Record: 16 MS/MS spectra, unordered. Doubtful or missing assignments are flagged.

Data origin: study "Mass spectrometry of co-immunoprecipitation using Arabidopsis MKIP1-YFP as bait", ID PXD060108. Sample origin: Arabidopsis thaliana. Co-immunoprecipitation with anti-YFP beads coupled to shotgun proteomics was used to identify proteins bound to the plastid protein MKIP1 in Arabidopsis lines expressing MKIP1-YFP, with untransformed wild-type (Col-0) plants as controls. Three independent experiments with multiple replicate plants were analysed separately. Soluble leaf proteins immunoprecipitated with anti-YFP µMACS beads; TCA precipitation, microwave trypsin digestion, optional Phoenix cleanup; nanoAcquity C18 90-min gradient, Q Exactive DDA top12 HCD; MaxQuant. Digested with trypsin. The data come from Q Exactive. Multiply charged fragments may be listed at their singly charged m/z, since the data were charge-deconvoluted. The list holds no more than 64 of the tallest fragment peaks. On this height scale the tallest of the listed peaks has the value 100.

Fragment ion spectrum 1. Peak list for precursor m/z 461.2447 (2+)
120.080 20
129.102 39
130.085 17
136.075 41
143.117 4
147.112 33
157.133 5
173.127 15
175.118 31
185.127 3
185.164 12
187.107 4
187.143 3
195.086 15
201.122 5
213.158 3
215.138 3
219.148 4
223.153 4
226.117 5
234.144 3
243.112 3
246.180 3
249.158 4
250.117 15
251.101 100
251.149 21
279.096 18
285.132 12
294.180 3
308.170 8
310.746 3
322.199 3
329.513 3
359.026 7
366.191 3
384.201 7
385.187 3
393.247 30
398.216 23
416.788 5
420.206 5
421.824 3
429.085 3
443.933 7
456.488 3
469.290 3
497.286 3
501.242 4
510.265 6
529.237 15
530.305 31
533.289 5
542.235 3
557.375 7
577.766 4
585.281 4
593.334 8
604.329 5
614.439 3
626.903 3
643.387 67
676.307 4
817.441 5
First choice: DYLHFVK
Probability correct: 99%
Modified residues: none; Calculated monoisotopic mass: 920.4756 Da; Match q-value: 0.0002; Neutral mass: 920.475 Da; Order taken from the database: D1-Y2
Labelled peaks: {"immonium F": 120.08, "y1-H2O": 129.10, "y1-NH3": 130.09, "immonium Y": 136.08, "y1": 147.11, "internal LH-CO": 223.15, "y2": 246.18, "a2": 251.10, "internal LH": 251.15, "b2": 279.10, "internal HF": 285.13, "y5^2": 322.20, "internal HFV": 384.20, "y3": 393.25, "internal LHF": 398.22, "internal LHFV": 497.29, "a4": 501.24, "b4": 529.24, "y4": 530.31, "y5": 643.39, "b5": 676.31}

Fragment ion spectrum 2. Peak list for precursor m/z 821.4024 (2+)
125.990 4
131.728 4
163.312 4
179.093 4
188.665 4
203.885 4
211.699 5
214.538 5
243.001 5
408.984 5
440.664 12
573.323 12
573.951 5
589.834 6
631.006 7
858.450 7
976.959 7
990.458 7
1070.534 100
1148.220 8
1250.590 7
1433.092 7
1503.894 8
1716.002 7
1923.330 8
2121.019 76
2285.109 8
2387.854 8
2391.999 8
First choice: EISNQPDLGDPEISK
Probability correct: 60%
Neutral mass: 1640.790 Da
Labelled peaks: {"y5": 573.32, "y8": 858.45, "y10": 1070.53}

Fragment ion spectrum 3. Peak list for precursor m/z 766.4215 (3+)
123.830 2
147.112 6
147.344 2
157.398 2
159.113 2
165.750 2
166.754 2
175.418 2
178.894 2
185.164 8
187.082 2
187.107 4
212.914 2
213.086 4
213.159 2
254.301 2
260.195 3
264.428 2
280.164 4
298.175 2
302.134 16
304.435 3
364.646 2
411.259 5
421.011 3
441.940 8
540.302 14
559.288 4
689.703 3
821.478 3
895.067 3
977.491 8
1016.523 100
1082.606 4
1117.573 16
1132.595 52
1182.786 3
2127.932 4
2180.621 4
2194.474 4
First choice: VLPTVIEISVETPDESQVTLK
Probability correct: 90%
Modified residues: none; Calculated monoisotopic mass: 2296.2414 Da; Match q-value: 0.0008; Neutral mass: 2296.243 Da; Order taken from the database: V1-L2, P3-T4, V5-E11, P13-T19
Labelled peaks: {"y1": 147.11, "internal SV-CO": 159.11, "a2": 185.16, "internal SV": 187.11, "internal PD": 213.09, "b2": 213.16, "y2": 260.20, "internal PTV-H2O": 280.16, "internal PTV": 298.18, "b4": 411.26, "internal PTVIE": 540.30, "y10^2": 559.29, "y9": 1016.52, "y10": 1117.57}

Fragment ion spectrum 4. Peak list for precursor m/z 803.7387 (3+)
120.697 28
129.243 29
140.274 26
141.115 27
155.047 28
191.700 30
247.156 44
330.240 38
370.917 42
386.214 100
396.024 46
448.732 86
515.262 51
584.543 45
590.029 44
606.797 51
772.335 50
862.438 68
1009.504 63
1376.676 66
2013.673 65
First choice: TLVDEEELMNLLFSFLEPNR
Probability correct: 30%
Competing matches: TLVEDEELMNLLFSFLEPNR, probability 30%
More than one peptide fits the precursor and some of the fragments.
Neutral mass: 2408.194 Da
Labelled peaks for the leading candidate: {"y3": 386.21, "y4": 515.26, "y7": 862.44, "y8": 1009.50}

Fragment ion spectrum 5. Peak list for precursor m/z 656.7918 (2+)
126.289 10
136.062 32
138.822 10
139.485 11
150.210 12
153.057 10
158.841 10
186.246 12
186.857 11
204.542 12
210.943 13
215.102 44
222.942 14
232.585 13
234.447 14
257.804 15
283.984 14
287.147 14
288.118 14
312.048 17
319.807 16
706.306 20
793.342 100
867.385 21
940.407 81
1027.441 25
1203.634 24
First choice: VDASFSSQSNDR
Probability correct: 90%
Modified residues: none; Calculated monoisotopic mass: 1311.5691 Da; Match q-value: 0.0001; Neutral mass: 1311.569 Da; Order taken from the database: V1-D2, S7-R12
Labelled peaks: {"b2": 215.10, "y6": 706.31, "y7": 793.34, "y8": 940.41, "y9": 1027.44}

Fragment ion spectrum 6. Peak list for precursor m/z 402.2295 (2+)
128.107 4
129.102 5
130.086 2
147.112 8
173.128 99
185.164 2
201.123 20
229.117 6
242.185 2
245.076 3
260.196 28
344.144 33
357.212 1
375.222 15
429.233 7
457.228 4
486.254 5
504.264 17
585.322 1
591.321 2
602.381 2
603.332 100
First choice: SIVEDLK
Probability correct: 99%
Modified residues: none; Calculated monoisotopic mass: 802.4436 Da; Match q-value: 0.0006; Species: Arabidopsis thaliana; Neutral mass: 802.444 Da; Order taken from the database: S1-I2
Labelled peaks: {"y1-H2O": 129.10, "y1-NH3": 130.09, "y1": 147.11, "a2": 173.13, "b2": 201.12, "internal VE": 229.12, "y2-H2O": 242.19, "internal ED": 245.08, "y2": 260.20, "internal VED": 344.14, "y3-H2O": 357.21, "y3": 375.22, "b4": 429.23, "internal IVED": 457.23, "y4-H2O": 486.25, "y4": 504.26, "y5-H2O": 585.32, "y5": 603.33}

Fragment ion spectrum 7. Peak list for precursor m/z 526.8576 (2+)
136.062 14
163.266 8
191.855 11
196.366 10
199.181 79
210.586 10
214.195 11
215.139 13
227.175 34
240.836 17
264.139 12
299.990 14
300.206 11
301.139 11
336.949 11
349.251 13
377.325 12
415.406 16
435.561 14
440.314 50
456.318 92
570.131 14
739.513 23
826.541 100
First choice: LLSAVLPVIK
Probability correct: 90%
Modified residues: none; Calculated monoisotopic mass: 1051.7005 Da; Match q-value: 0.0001; Neutral mass: 1051.701 Da; Order taken from the database: A4-L6, P7-K10
Labelled peaks: {"a2": 199.18, "b2": 227.18, "y4": 456.32, "y7": 739.51, "y8": 826.54}

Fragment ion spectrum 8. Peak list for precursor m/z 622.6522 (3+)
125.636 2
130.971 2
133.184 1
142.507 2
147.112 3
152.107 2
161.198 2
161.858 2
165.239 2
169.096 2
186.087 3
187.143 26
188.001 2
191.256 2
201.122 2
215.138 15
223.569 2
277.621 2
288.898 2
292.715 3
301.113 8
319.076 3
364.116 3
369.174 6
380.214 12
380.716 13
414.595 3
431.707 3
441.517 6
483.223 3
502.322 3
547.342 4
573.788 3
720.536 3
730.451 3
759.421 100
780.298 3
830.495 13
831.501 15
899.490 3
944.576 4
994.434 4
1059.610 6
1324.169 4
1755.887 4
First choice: TILSSETM[+15.9949]DIPDSVTIK
Probability correct: 90%
Modified residues: oxidation on M8; Calculated monoisotopic mass: 1864.9340 Da; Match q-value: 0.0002; Neutral mass: 1864.935 Da; Order taken from the database: T1-I2, L3-D9, P11-D12, S13-I16
Labelled peaks: {"y1": 147.11, "a2": 187.14, "internal LS": 201.12, "b2": 215.14, "internal TM[+15.9949]D": 364.12, "y7^2": 380.21, "y5": 547.34, "y7": 759.42, "b9": 994.43}

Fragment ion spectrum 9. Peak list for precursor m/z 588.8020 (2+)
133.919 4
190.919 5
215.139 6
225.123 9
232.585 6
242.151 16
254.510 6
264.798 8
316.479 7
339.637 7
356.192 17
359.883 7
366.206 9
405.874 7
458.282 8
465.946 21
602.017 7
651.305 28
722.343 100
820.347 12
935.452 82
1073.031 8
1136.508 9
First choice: LQNVASSSGTGR
Probability correct: 90%
Modified residues: none; Calculated monoisotopic mass: 1175.5895 Da; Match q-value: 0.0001; Neutral mass: 1175.589 Da; Order taken from the database: L1-Q2, S6-R12
Labelled peaks: {"b2-NH3": 225.12, "b2": 242.15, "b3": 356.19, "y7": 651.31, "y8": 722.34, "y10": 935.45}

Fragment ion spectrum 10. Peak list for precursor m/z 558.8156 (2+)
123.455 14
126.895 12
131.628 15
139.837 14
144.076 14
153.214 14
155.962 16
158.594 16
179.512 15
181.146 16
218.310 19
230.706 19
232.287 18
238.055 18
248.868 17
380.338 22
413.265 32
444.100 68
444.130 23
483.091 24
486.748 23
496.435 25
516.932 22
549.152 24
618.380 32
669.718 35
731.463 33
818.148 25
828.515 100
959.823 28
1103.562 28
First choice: NSSPLSLTLGK
Probability correct: 90%
Modified residues: none; Calculated monoisotopic mass: 1115.6186 Da; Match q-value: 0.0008; Neutral mass: 1115.617 Da; Order taken from the database: N1-S3, S6-K11
Labelled peaks: {"y6": 618.38, "y7": 731.46, "y8": 828.52}

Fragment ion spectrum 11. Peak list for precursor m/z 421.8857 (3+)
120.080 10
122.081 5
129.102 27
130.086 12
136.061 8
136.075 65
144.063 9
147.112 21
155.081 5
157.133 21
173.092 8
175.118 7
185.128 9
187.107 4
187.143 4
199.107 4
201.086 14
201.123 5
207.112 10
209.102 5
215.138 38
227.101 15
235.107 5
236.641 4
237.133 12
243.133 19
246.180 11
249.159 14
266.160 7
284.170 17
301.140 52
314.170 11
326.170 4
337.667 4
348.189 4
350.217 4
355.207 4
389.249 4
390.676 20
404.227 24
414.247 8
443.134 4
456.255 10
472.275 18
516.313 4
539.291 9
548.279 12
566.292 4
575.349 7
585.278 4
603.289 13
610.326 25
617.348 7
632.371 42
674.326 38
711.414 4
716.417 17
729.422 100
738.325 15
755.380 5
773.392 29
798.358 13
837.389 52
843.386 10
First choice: LEALYAM[+15.9949]TAHK
Probability correct: 99%
Modified residues: oxidation on M7; Calculated monoisotopic mass: 1262.6329 Da; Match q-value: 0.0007; Neutral mass: 1262.635 Da; Order taken from the database: L1-E2
Labelled peaks: {"y1-H2O": 129.10, "y1-NH3": 130.09, "immonium Y": 136.08, "y1": 147.11, "a2": 215.14, "b2": 243.13, "y2-H2O": 266.16, "y2": 284.17, "b3": 314.17, "y6^2": 337.67, "internal ALY": 348.19, "y3": 355.21, "y4": 456.26, "y5-CH4SO": 539.29, "y5-H2O": 585.28, "y5": 603.29, "y6-CH4SO": 610.33, "y6": 674.33, "y7-CH4SO": 773.39, "y7": 837.39}

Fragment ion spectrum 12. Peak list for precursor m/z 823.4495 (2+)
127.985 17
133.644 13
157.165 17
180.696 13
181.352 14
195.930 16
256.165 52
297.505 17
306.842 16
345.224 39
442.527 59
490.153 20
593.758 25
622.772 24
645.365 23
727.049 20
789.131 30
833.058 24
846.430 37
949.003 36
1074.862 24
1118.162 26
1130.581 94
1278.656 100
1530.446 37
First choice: GVVIFGNLGIESDGLR
Probability correct: 90%
Modified residues: none; Calculated monoisotopic mass: 1644.8835 Da; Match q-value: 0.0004; Neutral mass: 1644.884 Da; Order taken from the database: G1-V3, I4-F5, G6-L8, G9-D13, G14-R16
Labelled peaks: {"b3": 256.17, "y3": 345.22, "y8": 846.43, "y11": 1130.58}

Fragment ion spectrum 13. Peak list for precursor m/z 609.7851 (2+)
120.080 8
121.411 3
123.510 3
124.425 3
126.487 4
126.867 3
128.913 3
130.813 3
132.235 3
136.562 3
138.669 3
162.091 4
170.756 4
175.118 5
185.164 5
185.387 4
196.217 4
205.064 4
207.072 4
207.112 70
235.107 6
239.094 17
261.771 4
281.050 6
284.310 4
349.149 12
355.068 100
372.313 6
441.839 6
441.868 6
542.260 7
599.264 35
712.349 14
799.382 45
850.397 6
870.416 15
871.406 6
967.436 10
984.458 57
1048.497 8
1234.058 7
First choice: SFNASISDYSK
Probability correct: 99%
Modified residues: none; Calculated monoisotopic mass: 1217.5564 Da; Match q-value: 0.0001; Neutral mass: 1217.556 Da; Order taken from the database: S1-F2, S7-K11
Labelled peaks: {"immonium F": 120.08, "a2": 207.11, "b2": 235.11, "b3": 349.15, "y5": 599.26, "y6": 712.35, "y7": 799.38, "y8": 870.42, "y9-NH3": 967.44, "y9": 984.46}

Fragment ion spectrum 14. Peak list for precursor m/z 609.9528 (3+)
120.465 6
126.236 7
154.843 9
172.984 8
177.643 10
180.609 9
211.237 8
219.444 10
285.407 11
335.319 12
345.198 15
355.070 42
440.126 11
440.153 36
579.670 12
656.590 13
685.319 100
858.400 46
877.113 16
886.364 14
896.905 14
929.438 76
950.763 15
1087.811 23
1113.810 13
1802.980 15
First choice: VTYHDIEAVDPDYYK
Probability correct: 60%
Neutral mass: 1826.837 Da
Labelled peaks: {"y5": 685.32, "b7": 858.40, "b8": 929.44}

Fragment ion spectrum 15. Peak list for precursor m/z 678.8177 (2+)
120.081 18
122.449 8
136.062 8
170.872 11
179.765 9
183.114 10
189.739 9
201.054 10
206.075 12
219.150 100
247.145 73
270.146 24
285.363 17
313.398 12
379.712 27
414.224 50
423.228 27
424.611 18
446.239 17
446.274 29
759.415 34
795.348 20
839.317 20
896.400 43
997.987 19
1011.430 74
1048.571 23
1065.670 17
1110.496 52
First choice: FVVDTSSSEGSNK
Probability correct: 90%
Modified residues: none; Calculated monoisotopic mass: 1355.6205 Da; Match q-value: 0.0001; Neutral mass: 1355.621 Da; Order taken from the database: F1-V2, S6-K13
Labelled peaks: {"immonium F": 120.08, "a2": 219.15, "b2": 247.15, "y8": 795.35, "y9": 896.40, "y10": 1011.43, "y11": 1110.50}

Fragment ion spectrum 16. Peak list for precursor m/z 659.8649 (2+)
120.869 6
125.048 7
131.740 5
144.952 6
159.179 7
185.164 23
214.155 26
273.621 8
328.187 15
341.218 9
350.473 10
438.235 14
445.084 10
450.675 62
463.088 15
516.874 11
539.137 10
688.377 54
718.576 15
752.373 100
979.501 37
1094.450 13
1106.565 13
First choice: VIDRFDRLER
Probability correct: 90%
Modified residues: none; Calculated monoisotopic mass: 1317.7153 Da; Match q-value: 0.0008; Species: Arabidopsis thaliana; Neutral mass: 1317.715 Da; Order taken from the database: V1-I2, R4-F5, D6-R10
Labelled peaks: {"a2": 185.16, "b3": 328.19, "y5": 688.38, "y8": 1106.57}